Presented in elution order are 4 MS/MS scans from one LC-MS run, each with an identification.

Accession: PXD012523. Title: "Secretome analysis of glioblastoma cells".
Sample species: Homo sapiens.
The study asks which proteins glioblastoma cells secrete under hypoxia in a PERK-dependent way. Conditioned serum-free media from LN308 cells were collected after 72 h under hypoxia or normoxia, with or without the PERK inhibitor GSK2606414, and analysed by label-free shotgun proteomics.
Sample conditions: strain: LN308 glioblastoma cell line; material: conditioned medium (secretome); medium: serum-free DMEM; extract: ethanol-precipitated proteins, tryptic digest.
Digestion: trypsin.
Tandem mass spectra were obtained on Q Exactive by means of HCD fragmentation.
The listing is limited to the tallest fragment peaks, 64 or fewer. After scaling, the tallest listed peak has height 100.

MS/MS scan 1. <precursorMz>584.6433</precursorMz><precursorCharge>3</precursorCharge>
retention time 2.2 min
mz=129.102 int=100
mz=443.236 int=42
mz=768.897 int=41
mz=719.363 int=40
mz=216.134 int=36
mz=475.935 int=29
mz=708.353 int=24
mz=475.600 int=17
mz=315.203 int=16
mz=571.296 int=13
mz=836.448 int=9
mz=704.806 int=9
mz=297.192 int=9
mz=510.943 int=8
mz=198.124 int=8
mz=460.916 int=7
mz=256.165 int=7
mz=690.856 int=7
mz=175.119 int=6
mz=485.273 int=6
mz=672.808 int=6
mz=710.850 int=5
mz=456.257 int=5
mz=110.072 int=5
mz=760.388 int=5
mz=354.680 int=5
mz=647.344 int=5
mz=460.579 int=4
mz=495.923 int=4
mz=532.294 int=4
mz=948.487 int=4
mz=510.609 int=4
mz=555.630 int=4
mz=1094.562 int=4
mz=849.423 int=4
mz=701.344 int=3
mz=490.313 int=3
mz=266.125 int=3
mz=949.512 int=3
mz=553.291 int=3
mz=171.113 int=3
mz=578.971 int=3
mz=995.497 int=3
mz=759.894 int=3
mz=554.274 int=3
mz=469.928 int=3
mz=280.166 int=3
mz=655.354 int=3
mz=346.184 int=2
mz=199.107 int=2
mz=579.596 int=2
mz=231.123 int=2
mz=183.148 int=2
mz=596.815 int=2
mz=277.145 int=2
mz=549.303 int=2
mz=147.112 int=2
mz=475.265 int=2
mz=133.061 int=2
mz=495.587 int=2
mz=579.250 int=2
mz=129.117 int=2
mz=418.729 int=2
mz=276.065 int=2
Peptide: SKVGSTENIKHQPGGGR (firm, 99%)
Theoretical neutral mass: 1750.9074 Da
Precursor neutral mass: 1750.908 Da
Residues the ladder does not order: none
Fragment matches: 110.072 imm. H, 175.119 y1, 198.124 b2-H2O, 199.107 b2-NH3, 216.134 b2, 266.125 internal-HQ, 297.192 b3-H2O, 315.203 b3, 346.184 y4, 354.680 y7^2+, 418.729 y8^2+, 443.236 y5, 475.265 y9^2+, 485.273 internal-ENIK, 532.294 y10^2+, 554.274 y6-NH3, 555.630 y16^3+, 571.296 y6, 578.971 parent-NH3^3+, 596.815 y11^2+, 647.344 y12^2+, 655.354 b12^2+, 690.856 y13^2+, 708.353 y7, 710.850 y14-NH3^2+, 719.363 y14^2+, 759.894 y15-H2O^2+, 760.388 y15-NH3^2+, 768.897 y15^2+, 836.448 y8

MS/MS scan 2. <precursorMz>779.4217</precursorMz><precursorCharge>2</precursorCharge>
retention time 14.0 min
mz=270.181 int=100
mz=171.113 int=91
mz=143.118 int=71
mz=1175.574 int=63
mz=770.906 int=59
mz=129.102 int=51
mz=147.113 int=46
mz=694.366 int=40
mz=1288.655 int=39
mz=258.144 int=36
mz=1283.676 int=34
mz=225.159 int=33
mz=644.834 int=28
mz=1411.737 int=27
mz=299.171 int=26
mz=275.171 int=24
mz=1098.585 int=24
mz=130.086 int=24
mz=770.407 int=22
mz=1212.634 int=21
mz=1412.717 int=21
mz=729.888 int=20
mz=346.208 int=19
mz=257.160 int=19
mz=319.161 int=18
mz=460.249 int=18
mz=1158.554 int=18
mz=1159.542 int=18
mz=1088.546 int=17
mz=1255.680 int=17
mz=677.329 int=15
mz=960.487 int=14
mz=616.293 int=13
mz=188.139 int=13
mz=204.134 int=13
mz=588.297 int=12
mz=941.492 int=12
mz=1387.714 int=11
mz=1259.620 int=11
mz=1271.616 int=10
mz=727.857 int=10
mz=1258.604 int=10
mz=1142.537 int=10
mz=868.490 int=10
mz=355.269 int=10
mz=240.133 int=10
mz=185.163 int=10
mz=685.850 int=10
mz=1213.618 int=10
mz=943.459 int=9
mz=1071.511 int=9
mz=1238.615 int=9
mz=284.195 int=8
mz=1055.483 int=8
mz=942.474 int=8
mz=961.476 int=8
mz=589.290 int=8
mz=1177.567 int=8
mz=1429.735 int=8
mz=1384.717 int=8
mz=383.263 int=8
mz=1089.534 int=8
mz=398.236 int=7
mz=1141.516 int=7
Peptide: VAVLSQNRTENAQK (firm, 99%)
Theoretical neutral mass: 1556.8271 Da
Precursor neutral mass: 1556.829 Da
Residues the ladder does not order: N7-R8
Fragment matches: 129.102 y1-H2O, 130.086 y1-NH3, 143.118 a2, 147.113 y1, 171.113 b2, 257.160 y2-H2O, 258.144 y2-NH3, 270.181 b3, 275.171 y2, 284.195 internal-AVL, 346.208 y3, 355.269 a4, 383.263 b4, 460.249 y4, 588.297 y10^2+, 589.290 y5, 644.834 y11^2+, 685.850 y12-NH3^2+, 694.366 y12^2+, 729.888 y13^2+, 770.407 parent-H2O^2+, 770.906 parent-NH3^2+, 868.490 b8, 942.474 y8-H2O, 943.459 y8-NH3, 960.487 y8, 1071.511 y9-NH3, 1088.546 y9, 1098.585 b10, 1158.554 y10-NH3, 1175.574 y10, 1212.634 b11, 1255.680 a12, 1271.616 y11-NH3, 1283.676 b12, 1288.655 y11, 1387.714 y12, 1411.737 b13

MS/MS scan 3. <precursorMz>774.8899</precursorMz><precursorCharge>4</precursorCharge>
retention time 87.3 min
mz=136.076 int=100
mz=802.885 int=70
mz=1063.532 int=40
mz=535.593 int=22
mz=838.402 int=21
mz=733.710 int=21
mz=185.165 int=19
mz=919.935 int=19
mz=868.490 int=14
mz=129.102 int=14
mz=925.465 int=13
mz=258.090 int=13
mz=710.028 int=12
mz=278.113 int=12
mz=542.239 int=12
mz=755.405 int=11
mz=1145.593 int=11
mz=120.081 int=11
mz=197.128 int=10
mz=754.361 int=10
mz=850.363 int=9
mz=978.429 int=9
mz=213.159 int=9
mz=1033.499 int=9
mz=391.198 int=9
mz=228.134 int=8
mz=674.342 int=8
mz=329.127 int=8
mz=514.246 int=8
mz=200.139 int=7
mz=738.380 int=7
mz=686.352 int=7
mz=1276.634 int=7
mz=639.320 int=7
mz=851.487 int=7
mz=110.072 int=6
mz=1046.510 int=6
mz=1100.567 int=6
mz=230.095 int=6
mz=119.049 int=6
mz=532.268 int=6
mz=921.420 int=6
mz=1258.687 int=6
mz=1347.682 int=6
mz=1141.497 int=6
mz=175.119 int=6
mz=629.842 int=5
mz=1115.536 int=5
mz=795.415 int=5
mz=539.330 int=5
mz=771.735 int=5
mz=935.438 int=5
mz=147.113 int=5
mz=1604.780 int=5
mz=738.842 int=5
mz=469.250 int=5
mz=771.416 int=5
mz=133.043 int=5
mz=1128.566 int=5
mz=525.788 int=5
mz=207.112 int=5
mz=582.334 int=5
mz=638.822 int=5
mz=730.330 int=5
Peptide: IVGNSGLNIYNLYAPC[Carbamidomethyl]AGGVPSHFRYEK (good, 90%)
Theoretical neutral mass: 3095.5287 Da
Precursor neutral mass: 3095.530 Da
Residues the ladder does not order: I1-V2, G3-N8, G18-V20, P21-E27
Fragment matches: 110.072 imm. H, 120.081 imm. F, 129.102 y1-H2O, 133.043 imm. C(cam), 136.076 imm. Y, 147.113 y1, 185.165 a2, 197.128 internal-VP, 200.139 internal-LN-CO, 213.159 b2, 228.134 internal-LN, 230.095 internal-PC[Carbamidomethyl]-CO, 258.090 internal-PC[Carbamidomethyl], 278.113 internal-YN, 329.127 internal-APC[Carbamidomethyl], 391.198 internal-NIY, 532.268 y8^2+, 535.593 y14^3+, 542.239 internal-PC[Carbamidomethyl]AGGV, 638.822 y11^2+, 639.320 y11^2+ 13C, 674.342 y12^2+, 738.380 b8-NH3, 754.361 y13^2+, 755.405 b8, 802.885 y14^2+, 838.402 y15^2+, 868.490 b9, 919.935 y16^2+, 1033.499 y18^2+, 1046.510 y8-NH3, 1063.532 y8, 1128.566 b11-NH3, 1145.593 b11, 1258.687 b12, 1276.634 y11, 1347.682 y12, 1604.780 y14

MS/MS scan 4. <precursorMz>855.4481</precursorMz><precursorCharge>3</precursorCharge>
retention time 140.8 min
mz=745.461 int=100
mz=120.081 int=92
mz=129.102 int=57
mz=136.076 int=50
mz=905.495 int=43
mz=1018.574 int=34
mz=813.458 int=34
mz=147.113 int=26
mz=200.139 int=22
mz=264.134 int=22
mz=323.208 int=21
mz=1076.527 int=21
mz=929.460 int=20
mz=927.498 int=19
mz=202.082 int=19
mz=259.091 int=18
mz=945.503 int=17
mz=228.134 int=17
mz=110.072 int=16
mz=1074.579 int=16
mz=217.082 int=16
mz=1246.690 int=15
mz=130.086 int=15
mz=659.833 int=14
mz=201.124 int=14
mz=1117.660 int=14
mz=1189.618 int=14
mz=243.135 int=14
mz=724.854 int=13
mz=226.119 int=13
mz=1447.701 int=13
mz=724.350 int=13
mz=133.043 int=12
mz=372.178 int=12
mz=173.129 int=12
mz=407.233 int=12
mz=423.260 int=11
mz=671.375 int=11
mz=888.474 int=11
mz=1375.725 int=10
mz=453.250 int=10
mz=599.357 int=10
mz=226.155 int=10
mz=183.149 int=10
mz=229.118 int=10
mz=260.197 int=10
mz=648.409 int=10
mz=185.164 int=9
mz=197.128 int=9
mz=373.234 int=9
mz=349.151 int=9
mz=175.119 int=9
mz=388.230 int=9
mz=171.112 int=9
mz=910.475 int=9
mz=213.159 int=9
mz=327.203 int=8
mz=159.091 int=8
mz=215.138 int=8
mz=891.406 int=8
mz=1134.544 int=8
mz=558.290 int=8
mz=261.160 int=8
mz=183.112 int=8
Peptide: TDVNKIEEFLEEVLC[Carbamidomethyl]PPKYLK (firm, 99%)
Theoretical neutral mass: 2563.3244 Da
Precursor neutral mass: 2563.322 Da
Residues the ladder does not order: T1-D2, V3-K5, P17-K18
Fragment matches: 120.081 imm. F, 129.102 y1-H2O, 130.086 y1-NH3, 133.043 imm. C(cam), 136.076 imm. Y, 147.113 y1, 185.164 internal-VL-CO, 201.124 internal-EV-CO, 213.159 internal-VL, 215.138 internal-IE-CO, 217.082 b2, 226.155 internal-PK, 229.118 internal-EV, 243.135 internal-IE, 259.091 internal-EE, 260.197 y2, 261.160 internal-FL, 323.208 internal-PPK, 372.178 internal-IEE, 373.234 y6^2+, 423.260 y3, 453.250 y7^2+, 558.290 b5, 599.357 internal-PPKYL, 648.409 y5, 659.833 b11^2+, 671.375 b6, 724.350 b12^2+, 724.854 b12^2+ 13C, 745.461 y6, 888.474 y7-NH3, 905.495 y7, 929.460 b8, 1018.574 y8, 1076.527 b9, 1189.618 b10, 1246.690 y10, 1375.725 y11, 1447.701 b12